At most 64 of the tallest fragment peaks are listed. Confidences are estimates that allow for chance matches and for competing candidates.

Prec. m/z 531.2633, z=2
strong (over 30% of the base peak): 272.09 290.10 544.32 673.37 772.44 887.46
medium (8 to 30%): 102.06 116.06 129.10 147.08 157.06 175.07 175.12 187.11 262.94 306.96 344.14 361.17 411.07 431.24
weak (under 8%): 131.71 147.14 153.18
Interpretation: SSDVELQQR
ID confidence: secure
Competing matches: none found
Modified residues: none
Formula: C42H72N14O18
Theoretical neutral mass: 1060.5149 Da
Precursor mass error: -2.7 ppm
Cleavages seen: 6 of 8
Neutral mass: 1060.512 Da
Matched peaks:
102.06 → E immonium
147.08 → a2
157.06 → b2-H2O
175.07 → b2
175.12 → y1
272.09 → b3-H2O
290.10 → b3
344.14 → internal DVE
431.24 → y3
544.32 → y4
673.37 → y5
772.44 → y6
887.46 → y7

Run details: Protease used: trypsin. Run on Q Exactive, fragmented with HCD.